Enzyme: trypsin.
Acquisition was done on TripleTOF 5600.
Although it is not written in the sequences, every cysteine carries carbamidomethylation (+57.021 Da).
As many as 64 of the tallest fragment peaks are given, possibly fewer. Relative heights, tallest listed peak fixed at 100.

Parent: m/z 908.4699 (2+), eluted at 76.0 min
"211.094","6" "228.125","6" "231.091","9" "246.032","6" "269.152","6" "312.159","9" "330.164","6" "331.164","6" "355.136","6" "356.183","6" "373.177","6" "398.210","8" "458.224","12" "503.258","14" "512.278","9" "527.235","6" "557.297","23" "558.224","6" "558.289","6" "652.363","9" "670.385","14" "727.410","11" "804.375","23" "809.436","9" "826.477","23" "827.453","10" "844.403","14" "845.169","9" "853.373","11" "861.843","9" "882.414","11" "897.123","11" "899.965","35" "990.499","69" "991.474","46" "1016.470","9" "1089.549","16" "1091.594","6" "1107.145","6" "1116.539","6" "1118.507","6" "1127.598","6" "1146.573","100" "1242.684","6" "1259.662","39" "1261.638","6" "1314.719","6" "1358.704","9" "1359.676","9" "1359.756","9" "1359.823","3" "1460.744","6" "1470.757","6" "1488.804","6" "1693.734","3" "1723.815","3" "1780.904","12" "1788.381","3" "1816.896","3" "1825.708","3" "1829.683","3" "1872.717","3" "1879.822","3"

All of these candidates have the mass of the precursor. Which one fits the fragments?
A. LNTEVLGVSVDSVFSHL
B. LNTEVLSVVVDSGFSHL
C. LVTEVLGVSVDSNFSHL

Best fit: A

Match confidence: 90%
Peaks accounted for: 503.258 = y(4)+, 804.375 = y(7)+, 990.499 = y(9)+, 1089.549 = y(10)+, 1146.573 = y(11)+, 1259.662 = y(12)+, 458.224 = b(4)+, 557.297 = b(5)+, 670.385 = b(6)+, 727.410 = b(7)+, 826.477 = b(8)+, 1127.598 = b(11)+, 1460.744 = b(14)+, 312.159 = b(3)-NH3+, 652.363 = b(6)-H2O+, 809.436 = b(8)-NH3+, 899.965 = prec-NH3++, 330.164 = internal-TEV